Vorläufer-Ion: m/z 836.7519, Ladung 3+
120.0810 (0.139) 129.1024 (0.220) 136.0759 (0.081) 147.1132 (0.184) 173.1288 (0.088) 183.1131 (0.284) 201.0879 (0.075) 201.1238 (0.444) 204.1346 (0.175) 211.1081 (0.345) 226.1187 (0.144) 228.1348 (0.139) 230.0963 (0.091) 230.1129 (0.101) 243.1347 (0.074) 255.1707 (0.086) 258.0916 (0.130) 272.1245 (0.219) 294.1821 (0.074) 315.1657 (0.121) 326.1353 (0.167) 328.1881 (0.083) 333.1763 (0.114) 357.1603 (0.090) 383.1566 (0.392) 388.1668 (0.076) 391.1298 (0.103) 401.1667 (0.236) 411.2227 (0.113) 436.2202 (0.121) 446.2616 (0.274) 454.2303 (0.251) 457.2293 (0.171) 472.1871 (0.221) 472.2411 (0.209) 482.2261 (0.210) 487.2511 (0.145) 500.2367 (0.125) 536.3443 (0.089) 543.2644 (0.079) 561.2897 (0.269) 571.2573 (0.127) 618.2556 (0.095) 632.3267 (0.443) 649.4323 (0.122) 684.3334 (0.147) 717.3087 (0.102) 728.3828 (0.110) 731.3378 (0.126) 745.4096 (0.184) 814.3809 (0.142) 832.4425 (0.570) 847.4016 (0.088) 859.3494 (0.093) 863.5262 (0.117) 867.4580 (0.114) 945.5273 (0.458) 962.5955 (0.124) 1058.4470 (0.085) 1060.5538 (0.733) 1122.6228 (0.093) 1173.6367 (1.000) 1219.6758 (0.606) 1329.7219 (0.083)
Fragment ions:
y1 147.11
y4 536.34
y5 649.43
y7 863.53
y8 962.60
y9 1122.62
y10 1219.68
b2 228.13
b3 388.17
b5 618.26
b6 731.34
y1-H2O 129.10
b2-NH3 211.11
b4-NH3 472.19
b7-H2O 814.38
DVL internal 328.19
PC[Carbamidomethyl]V internal 357.16
C[Carbamidomethyl]TE internal 391.13
EITQ internal 472.24
PC[Carbamidomethyl]VDV internal 571.26
imm(Y) 136.08
Possible sequences:
  VQC[Carbamidomethyl]TEITQEAEPC[Carbamidomethyl]VDVLYLLK (confidence 99%)
Modified residues: carbamidomethylation on C3 and carbamidomethylation on C13
Calculated mass: 2507.2288 Da
Cleavages seen: 11 of 20
Measured neutral mass: 2507.234 Da
Residues the ladder does not order: V1-Q2, T4-E5, T7-E11, D15-V16, Y18-L20

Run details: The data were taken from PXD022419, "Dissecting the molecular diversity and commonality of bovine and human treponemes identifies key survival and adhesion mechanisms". The sample: organism: Treponema phagedenis; material: cell pellet. Proteolysis: trypsin. Analysis was carried out on Q Exactive.